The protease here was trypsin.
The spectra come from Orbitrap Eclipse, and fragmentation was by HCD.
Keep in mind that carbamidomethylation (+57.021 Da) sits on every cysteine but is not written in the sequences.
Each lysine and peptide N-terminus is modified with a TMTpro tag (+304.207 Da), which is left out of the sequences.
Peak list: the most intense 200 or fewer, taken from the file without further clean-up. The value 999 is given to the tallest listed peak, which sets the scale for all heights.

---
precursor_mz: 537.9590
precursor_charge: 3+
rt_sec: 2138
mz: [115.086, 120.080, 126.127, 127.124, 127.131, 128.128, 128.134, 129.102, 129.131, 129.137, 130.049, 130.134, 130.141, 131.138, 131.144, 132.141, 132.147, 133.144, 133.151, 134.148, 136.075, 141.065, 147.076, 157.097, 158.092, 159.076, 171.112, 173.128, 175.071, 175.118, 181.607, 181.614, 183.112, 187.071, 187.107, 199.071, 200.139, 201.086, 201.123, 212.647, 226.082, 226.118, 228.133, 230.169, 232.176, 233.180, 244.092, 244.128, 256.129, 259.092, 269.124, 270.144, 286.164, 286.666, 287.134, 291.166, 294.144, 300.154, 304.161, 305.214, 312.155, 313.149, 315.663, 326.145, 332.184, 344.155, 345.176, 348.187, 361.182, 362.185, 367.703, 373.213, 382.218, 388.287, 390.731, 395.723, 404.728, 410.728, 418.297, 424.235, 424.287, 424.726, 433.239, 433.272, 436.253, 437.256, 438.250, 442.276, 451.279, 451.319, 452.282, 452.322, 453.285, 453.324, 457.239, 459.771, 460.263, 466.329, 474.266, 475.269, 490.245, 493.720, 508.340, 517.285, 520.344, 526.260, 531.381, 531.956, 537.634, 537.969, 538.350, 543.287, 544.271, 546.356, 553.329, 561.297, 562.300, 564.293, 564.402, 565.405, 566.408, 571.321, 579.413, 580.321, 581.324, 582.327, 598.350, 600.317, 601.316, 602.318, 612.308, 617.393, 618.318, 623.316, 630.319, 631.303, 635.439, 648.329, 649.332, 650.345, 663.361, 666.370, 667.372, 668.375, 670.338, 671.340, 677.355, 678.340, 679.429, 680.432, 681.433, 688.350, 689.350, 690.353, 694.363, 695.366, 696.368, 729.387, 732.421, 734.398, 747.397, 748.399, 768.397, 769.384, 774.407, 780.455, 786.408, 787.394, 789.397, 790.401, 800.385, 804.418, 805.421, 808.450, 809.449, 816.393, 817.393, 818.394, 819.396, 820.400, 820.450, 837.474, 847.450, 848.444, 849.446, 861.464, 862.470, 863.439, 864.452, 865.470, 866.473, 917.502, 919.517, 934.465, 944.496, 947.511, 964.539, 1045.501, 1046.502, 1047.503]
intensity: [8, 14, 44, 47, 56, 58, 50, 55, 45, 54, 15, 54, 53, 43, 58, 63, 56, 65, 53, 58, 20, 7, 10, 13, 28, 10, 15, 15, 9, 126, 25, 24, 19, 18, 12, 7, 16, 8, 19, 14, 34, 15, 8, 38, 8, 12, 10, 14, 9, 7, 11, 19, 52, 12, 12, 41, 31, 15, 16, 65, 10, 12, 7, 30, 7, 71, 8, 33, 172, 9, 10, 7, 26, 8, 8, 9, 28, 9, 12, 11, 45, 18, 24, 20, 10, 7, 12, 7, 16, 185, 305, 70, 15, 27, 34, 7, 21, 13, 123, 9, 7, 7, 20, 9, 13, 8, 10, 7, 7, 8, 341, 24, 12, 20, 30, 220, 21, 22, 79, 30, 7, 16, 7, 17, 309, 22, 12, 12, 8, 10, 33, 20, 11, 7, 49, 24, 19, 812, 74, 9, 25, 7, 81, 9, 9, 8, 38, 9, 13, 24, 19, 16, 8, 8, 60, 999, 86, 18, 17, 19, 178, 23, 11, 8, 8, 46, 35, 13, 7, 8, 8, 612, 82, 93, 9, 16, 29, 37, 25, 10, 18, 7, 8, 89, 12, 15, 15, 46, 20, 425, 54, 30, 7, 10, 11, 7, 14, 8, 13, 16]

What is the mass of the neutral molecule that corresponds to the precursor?
First m/z − 1.00728, then × 3: 1610.855 Da.

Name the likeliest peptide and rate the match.
FENLGVSSLGER
P(correct): 0.99

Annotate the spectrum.
695.366 [b3], 648.329 [y6], 804.418 [y8], 865.470 [b5], 581.324 [b2], 452.282 [b1], 561.297 [y5], 747.397 [y7], 361.182 [y3], 175.118 [y1], 474.266 [y4], 808.450 [b4], 848.444 [b5-NH3], 696.368 [b3 M+1], 805.421 [y8 M+1], 667.372 [a3], 649.332 [y6 M+1], 344.155 [y3-NH3], 305.214 [tag ion], 133.144 [tag reporter], 132.141 [tag reporter], 128.128 [tag reporter], 131.144 [tag reporter], 134.148 [tag reporter], 132.147 [tag reporter], 127.131 [tag reporter], 129.102 [GV-CO internal], 129.137 [tag reporter], 866.473 [b5 M+1], 130.134 [tag reporter], 133.151 [tag reporter], 130.141 [tag reporter], 128.134 [tag reporter], 630.319 [y6-H2O], 127.124 [tag reporter], 780.455 [a4], 424.287 [a1], 129.131 [tag reporter], 126.127 [tag reporter], 131.138 [tag reporter], 677.355 [b3-H2O], 786.408 [y8-H2O], 457.239 [y4-NH3], 226.082 [EN-H2O internal], 553.329 [a2], 917.502 [y9], 158.092 [y1-NH3], 543.287 [y5-H2O], 631.303 [y6-NH3], 748.399 [y7 M+1], 582.327 [b2 M+1], 562.300 [y5 M+1], 201.123 [SL internal], 183.112 [SL-H2O internal], 729.387 [y7-H2O], 187.071 [GE internal], 200.139 [NL-CO internal], 304.161 [y2], 300.154 [LGE internal], 226.118 [GVS-H2O internal], 171.112 [LG internal], 173.128 [SL-CO internal], 453.285 [b1 M+1], 244.128 [GVS internal], 964.539 [b6], 120.080 [imm. F], 787.394 [y8-NH3], 157.097 [GV internal], 187.107 [VS internal], 544.271 [y5-NH3], 849.446 [b5-NH3 M+1], 287.134 [y2-NH3], 159.076 [GE-CO internal], 244.092 [EN internal], 147.076 [SS-CO internal], 475.269 [y4 M+1], 809.449 [b4 M+1], 362.185 [y3 M+1], 668.375 [a3 M+1], 678.340 [b3-NH3], 175.071 [SS internal], 228.133 [NL internal], 345.176 [SSLG internal], 531.956 [p-H2O+++], 837.474 [a5], 947.511 [b6-NH3], 315.663 [y6-H2O++]

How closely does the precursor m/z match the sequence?
The m/z calculates to 537.9602, so the error is -2.3 ppm.

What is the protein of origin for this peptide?
Deoxynucleoside triphosphate triphosphohydrolase SAMHD1 (SAMHD1, Q9Y3Z3), residues 86 to 97.

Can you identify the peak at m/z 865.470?
Ion b5 is the peak at m/z 865.470: the first 5 residues (FENLG), charge 1+.

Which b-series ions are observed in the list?
b1, b2, b3, b4, b5 and b6.